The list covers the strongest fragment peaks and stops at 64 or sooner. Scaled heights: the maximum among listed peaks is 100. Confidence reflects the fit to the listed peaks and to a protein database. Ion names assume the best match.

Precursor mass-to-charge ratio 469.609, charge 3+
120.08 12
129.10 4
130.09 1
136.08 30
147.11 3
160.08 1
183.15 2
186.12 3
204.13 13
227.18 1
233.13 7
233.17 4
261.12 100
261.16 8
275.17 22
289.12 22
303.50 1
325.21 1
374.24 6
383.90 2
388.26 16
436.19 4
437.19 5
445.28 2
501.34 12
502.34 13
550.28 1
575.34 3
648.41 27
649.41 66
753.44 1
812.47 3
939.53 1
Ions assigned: 753.44: y6, 939.53: y8, 575.34: y10++, 383.90: y10+++
ID: SGLPISVHLTLNR
Posterior probability: 0.90
Modified residues: none
Molecular formula: C62H107N19O18
Intensity explained: 2%
Bond coverage: 3 of 12
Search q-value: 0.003
Precursor neutral mass: 1405.805 Da

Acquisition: Species sampled: Cohnella sp. Sample details: strain: 56 VKM B-36720; genome: JAZDQE000000000; material: culture supernatant (secretome); extract: in-gel tryptic digest. The proteins had been digested by trypsin. The fragmentation method was HCD, and the measurements were made on Q Exactive HF.